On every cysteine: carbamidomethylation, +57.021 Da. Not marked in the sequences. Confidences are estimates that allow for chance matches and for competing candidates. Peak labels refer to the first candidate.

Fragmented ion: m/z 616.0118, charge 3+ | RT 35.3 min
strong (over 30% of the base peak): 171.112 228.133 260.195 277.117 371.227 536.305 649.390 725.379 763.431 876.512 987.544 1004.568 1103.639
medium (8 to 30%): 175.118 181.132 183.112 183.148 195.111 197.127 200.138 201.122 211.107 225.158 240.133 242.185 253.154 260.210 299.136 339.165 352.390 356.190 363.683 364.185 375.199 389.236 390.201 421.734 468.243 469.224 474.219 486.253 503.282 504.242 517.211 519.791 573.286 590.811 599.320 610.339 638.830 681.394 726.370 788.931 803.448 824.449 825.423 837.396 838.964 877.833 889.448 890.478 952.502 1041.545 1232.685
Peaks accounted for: y2 +IK (260.195), y3 +E (389.236), y4 +F (536.305), y5 +I (649.390), y6 +N (763.431), y7 +I (876.512), y8 +Q (1004.568), y9 +V (1103.639), y10 +E (1232.685), y13++ +TDK (788.931), b1 +[Acetyl]-K (171.112), b3 +VT (371.227), b4 +D (486.253), b7++ +KEV (421.734), b10++ +QIN (599.320), y8-NH3 (987.544), b2-NH3 (253.154), b4-H2O (468.243), b4-NH3 (469.224), b6-H2O (725.379), b6-NH3 (726.370), b6-NH3++ (363.683), b7-H2O (824.449), b7-NH3 (825.423), b8-H2O (952.502), b10-NH3++ (590.811), a2 (242.185), p-NH3+++ (610.339), VT-H2O internal (183.112), VQ-CO internal (200.138), VT internal (201.122), VQ internal (228.133), FE internal (277.117), QIN internal (356.190), NIF internal (375.199), IFE internal (390.201), TDKE internal (474.219), IFEI internal (503.282), NIFE internal (504.242)
Putative IDs: {"[Acetyl]-KVTDKEVQINIFEIK": "highly likely, 90%"}
Mods: acetylation on the N-terminus | Calculated monoisotopic mass: 1845.0248 Da | Explained intensity: 75% | From protein: Small ribosomal subunit protein uS3 (rpsC, A5FMZ4) | Residues the ladder does not order: I14-K15

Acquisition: In terms of species, the sample is from Flavobacterium johnsoniae UW101. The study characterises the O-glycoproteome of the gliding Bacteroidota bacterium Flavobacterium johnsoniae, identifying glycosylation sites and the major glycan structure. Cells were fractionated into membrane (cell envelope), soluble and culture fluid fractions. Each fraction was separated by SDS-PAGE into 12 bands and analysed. Sample details: strain: UW101; material: soluble fraction; extract: SDS-PAGE gel bands, trypsin digest. Protein digestion was performed with trypsin. Which instrument? Orbitrap Fusion Lumos.